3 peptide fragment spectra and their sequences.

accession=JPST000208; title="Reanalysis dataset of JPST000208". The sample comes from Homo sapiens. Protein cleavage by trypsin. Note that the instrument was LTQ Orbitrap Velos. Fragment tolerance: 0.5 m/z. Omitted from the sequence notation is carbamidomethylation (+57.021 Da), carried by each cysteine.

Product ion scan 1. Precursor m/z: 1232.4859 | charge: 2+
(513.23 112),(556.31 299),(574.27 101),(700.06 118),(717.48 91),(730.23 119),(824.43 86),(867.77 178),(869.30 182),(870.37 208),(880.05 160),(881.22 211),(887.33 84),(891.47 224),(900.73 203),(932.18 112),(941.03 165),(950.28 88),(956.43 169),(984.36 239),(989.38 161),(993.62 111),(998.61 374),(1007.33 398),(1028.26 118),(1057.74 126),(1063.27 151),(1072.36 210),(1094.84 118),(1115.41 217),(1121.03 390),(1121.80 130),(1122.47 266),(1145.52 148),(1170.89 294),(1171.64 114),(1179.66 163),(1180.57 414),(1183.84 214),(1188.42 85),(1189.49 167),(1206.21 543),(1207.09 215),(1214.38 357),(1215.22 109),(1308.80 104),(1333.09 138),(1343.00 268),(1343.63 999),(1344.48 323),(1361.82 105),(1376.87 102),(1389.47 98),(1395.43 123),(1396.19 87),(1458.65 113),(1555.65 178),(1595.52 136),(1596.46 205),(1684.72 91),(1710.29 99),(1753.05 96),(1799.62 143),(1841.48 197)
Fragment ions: 1121.03 = y10, 1395.43 = y12, 1595.52 = y14, 984.36 = y17++, 869.30 = b7, 1206.21 = b10, 1343.63 = b11, 1555.65 = b13, 1684.72 = b14, 1799.62 = b15, 1007.33 = b17++, 1188.42 = b10-H2O, 1189.49 = b10-NH3, 1207.09 = b10 isotope, 1344.48 = b11 isotope
ID: (pyro)-QQQEKEDAEHHPDEDVDESES
Estimated confidence: 99%
Precursor error: -0.4 ppm | From protein: Crooked neck-like protein 1 (CRNKL1, Q9BZJ0) | Position in protein: 828-848 | Precursor neutral mass: 2462.957 Da | Order taken from the database: Q1-E4, K5-D7, A8-E9, P12-D13, V16-D17, E18-S21

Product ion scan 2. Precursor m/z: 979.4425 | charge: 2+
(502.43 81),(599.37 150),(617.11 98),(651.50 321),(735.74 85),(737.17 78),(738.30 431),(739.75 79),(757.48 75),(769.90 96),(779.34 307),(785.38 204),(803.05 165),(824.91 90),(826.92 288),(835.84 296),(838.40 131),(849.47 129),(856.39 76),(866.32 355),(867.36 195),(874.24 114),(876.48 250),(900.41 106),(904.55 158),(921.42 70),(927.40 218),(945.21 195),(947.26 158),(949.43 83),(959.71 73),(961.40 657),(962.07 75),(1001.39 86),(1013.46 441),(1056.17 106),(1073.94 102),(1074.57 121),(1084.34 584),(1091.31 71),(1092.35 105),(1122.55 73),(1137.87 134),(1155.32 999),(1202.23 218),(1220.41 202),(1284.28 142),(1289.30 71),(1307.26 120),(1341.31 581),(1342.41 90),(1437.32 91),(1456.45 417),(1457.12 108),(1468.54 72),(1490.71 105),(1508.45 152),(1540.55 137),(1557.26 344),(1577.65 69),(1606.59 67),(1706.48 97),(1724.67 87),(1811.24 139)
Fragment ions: 651.50 = y6, 738.30 = y7, 866.32 = y8, 1013.46 = y9, 1084.34 = y10, 1155.32 = y11, 1284.28 = y12, 1341.31 = y13, 502.43 = b5, 1091.31 = b11, 769.90 = y15-H2O++, 599.37 = b6-NH3, 785.38 = b8-NH3, 856.39 = b9-NH3, 927.40 = b10-NH3, 1289.30 = b13-NH3, 1490.71 = b15-NH3, 1577.65 = b16-NH3, 867.36 = y8 isotope, 1342.41 = y13 isotope
ID: STVLTNGEAAM(ox)QSSNSESK selected as M+1
Estimated confidence: 90%
Precursor neutral mass: 1956.870 Da (M+1 peak) | Order taken from the database: S1-T5, S14-K19

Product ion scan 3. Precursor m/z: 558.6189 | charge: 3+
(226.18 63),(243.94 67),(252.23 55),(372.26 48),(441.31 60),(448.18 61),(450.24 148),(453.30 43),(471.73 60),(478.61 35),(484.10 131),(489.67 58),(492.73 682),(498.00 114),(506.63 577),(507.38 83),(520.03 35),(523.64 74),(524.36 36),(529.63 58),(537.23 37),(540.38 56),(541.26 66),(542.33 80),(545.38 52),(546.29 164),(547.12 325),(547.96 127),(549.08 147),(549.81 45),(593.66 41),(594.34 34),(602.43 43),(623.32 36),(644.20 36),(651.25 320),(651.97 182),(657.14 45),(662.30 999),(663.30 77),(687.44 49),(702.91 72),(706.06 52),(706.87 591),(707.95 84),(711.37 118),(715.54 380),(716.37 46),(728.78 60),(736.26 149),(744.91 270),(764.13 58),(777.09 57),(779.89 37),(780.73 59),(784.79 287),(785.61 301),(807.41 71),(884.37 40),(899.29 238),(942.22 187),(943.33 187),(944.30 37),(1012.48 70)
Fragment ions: 448.18 = y4, 662.30 = y6, 623.32 = y11++, 687.44 = y12++, 744.91 = y13++, 657.14 = b6, 899.29 = b8, 450.24 = b8++, 1012.48 = b9, 506.63 = b9++, 728.78 = b13++, 546.29 = y5-NH3, 498.00 = b9-H2O++, 663.30 = y6 isotope
ID: NADQVEKNIVDTEAK
Estimated confidence: 99%
Precursor error: +4.8 ppm | From protein: Periplakin (PPL, O60437) | Position in protein: 37-51 | Precursor neutral mass: 1672.835 Da | Order taken from the database: N1-A2, V5-E6, K7-N8, V10-D11, T12-E13, A14-K15